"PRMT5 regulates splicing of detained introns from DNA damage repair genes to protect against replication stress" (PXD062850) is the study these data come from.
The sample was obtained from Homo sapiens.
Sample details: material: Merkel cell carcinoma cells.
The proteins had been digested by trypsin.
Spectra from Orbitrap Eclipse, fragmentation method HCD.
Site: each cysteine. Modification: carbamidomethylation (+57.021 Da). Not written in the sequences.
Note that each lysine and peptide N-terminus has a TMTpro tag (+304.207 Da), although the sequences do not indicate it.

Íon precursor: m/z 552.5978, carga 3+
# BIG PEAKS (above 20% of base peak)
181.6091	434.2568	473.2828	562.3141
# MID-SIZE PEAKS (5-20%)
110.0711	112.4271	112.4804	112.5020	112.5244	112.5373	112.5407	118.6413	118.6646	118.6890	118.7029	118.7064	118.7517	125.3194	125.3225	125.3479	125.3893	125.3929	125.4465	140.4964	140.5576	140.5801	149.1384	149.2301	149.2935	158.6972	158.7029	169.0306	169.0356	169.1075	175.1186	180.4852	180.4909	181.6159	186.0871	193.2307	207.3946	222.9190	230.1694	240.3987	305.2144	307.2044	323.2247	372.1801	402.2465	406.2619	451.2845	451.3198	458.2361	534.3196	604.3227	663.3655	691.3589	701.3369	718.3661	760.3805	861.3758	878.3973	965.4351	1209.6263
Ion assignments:
| m/z | ion |
|---|---|
| 434.2568 | b1 |
| 473.2828 | y4 |
| 562.3141 | b2 |
| 604.3227 | y5 |
| 691.3589 | b3 |
| 718.3661 | y6 |
| 175.1186 | y1 |
| 305.2144 | tag ion |
| 878.3973 | y7 |
| 534.3196 | a2 |
| 663.3655 | a3 |
| 406.2619 | a1 |
| 701.3369 | y6-NH3 |
| 402.2465 | y3 |
| 861.3758 | y7-NH3 |
| 965.4351 | y8 |
| 760.3805 | b4-H2O |
Matches:
1. EQESCNMANIR [99%]
Formula: C59[13C]7H111N19[15N]2O24S2; Precursor mass error: -0.7 ppm; Explained intensity: 37%; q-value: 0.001; From protein: U3 small nucleolar RNA-associated protein 6 homolog (UTP6, Q9NYH9); Position in protein: 520-530; Organism: Homo sapiens; Neutral mass: 1654.772 Da; Stretches of unproven order: N9-I10